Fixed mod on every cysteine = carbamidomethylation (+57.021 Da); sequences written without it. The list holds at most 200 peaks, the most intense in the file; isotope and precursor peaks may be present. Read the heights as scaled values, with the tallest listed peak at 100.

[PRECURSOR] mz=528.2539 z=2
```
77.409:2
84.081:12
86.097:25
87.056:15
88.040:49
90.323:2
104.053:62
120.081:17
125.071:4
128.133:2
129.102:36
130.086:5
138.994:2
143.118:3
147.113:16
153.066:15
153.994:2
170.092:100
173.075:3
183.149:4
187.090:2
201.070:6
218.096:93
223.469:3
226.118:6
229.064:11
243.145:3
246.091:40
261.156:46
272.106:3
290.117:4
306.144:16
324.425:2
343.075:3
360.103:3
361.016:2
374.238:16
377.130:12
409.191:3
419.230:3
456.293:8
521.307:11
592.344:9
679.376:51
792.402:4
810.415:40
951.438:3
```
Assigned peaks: y1 = 147.113 | y2 = 261.156 | y3 = 374.238 | y4 = 521.307 | y5 = 592.344 | y6 = 679.376 | y7 = 810.415 | b2 = 246.091 | b3 = 377.130 | y1-H2O = 129.102 | y1-NH3 = 130.086 | y2-H2O = 243.145 | y7-H2O = 792.402 | b2-NH3 = 229.064 | b3-NH3 = 360.103 | a1 = 87.056 | a2 = 218.096 | internal MSA-H2O = 272.106 | internal MSA = 290.117 | internal SAF = 306.144 | internal SAFL = 419.230 | K-NH3 immonium = 84.081 | L/I immonium = 86.097 | M immonium = 104.053 | F immonium = 120.081
Proposed peptide: NMMSAFLNK (prob. 0.99)
Modifications: none; Molecular formula: C45H74N12O13S2; Theoretical neutral mass: 1054.4940 Da; Share of listed intensity explained: 71%; Bond coverage: 7 of 8; Protein match: 3-hydroxybutyryl-CoA dehydratase (NVIE_008340, A0A060HPB6); Location: 275-283

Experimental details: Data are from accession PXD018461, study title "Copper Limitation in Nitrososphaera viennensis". Organism of origin: Nitrososphaera viennensis EN76. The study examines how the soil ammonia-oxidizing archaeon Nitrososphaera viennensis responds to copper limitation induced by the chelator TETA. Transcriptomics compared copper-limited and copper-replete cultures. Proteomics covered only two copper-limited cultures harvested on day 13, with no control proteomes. Digestion enzyme: trypsin. Recorded on Q Exactive Plus. The peak lists were processed by MaxQuant, which moves fragments of known charge to their 1+ m/z.